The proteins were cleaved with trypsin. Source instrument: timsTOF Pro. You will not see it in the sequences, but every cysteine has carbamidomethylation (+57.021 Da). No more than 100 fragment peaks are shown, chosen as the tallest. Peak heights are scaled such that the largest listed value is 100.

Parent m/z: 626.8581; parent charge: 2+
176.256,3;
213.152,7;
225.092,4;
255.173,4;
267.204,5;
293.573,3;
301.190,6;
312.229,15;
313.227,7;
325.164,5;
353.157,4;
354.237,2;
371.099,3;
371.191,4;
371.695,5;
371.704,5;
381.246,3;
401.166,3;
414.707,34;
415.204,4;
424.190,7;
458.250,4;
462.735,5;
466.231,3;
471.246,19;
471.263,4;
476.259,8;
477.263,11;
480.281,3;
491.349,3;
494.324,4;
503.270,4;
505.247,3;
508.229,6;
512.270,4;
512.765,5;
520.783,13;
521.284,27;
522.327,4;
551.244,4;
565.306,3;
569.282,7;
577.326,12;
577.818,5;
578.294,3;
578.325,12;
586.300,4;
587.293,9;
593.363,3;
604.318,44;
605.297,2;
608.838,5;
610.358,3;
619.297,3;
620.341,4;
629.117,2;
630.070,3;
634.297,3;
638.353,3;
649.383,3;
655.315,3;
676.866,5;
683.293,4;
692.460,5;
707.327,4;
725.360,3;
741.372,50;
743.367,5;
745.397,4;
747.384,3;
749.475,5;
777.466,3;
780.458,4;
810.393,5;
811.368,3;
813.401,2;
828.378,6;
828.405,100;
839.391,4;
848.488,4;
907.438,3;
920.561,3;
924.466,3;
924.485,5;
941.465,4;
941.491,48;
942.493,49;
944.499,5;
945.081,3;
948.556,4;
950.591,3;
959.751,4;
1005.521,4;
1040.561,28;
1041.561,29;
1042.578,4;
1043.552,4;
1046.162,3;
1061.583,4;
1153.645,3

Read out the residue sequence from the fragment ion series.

A neutral mass of 1251.702 Da follows from the precursor at m/z 626.8581 with charge 2+.

The y ions, taken from the C-terminus, build up from water plus a proton (19.018):
y? 476.259: +457.241 = residues left unassigned
y? 604.318: +128.059 = Q
y? 741.372: +137.054 = H
y? 828.405: +87.033 = S
y? 941.491: +113.086 = L/I
y? 1040.561: +99.070 = V
y? 1153.645: +113.084 = L/I
Subtract the last y ion from the whole peptide (MH+): 99.06 = V

Reading from the N-terminal end, the b series starts at a proton (1.007):
b? 312.229: +311.222 = residues left unassigned
b? 777.466: +465.237 = residues left unassigned
b? 848.488: +71.022 = A
(MH+ - H2O) less the final b ion: 386.21 = residues left unassigned

So far the sequence reads VLVLSHQA[386.21], with masses in place of the unread parts. L = Leu or Ile.

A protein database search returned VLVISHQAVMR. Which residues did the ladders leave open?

386.21 Da is VMR, whose residues add up to 386.210.
The whole peptide comes to 1251.712 Da, against 1251.702 measured.

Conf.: confident, 99%
Fragment annotation:
y7+: 828.405
y6+: 741.372
y8+ isotope: 942.493
y8+: 941.491
y5+: 604.318
y7++: 414.707
y9+ isotope: 1041.561
y9+: 1040.561
y8++: 471.246
b3+: 312.229
y9++: 520.783
y10++: 577.326
y5-NH3+: 587.293
y4+: 476.259
int SHQA: 424.190
y8-NH3++: 462.735
y7-H2O+: 810.393
b5-H2O+: 494.324
b10-NH3+: 1061.583
b8+: 848.488
y6++: 371.191
y4-H2O+: 458.250
y9-NH3++: 512.270
y10+: 1153.645
b7+: 777.466
y8-NH3+: 924.466
y7-NH3+: 811.368